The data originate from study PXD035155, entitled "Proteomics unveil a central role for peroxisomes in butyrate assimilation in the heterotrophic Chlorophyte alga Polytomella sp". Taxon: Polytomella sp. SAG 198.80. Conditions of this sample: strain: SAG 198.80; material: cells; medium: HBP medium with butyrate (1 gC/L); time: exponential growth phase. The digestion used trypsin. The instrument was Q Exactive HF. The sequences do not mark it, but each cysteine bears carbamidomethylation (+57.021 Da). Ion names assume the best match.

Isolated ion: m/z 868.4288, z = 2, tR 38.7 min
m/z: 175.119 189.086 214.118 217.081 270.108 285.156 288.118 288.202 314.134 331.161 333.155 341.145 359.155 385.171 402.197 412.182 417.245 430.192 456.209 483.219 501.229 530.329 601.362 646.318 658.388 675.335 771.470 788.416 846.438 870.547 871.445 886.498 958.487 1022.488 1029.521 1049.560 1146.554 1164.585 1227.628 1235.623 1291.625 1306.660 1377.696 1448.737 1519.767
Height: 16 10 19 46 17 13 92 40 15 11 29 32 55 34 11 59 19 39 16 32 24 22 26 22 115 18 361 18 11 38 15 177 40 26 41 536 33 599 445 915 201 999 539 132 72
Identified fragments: 175.119 is y1; 189.086 is a2; 214.118 is internal-AAA; 217.081 is b2; 270.108 is b3-H2O; 285.156 is internal-AAAA; 288.118 is b3; 288.202 is y2; 331.161 is a4; 341.145 is b4-H2O; 359.155 is b4; 402.197 is a5; 412.182 is b5-H2O; 417.245 is y3; 430.192 is b5; 483.219 is b6-H2O; 501.229 is b6; 530.329 is y4; 601.362 is y5; 658.388 is y6; 771.470 is y7; 886.498 is y8; 1049.560 is y9; 1164.585 is y10; 1235.623 is y11; 1306.660 is y12; 1377.696 is y13; 1448.737 is y14; 1519.767 is y15
Candidate sequences:
#1 SEAAAAADYDLGALEIR (0.99)
Molecular formula: C74H118N20O28 | Bonds covered: 15 of 16 | Residues the ladder does not order: S1-E2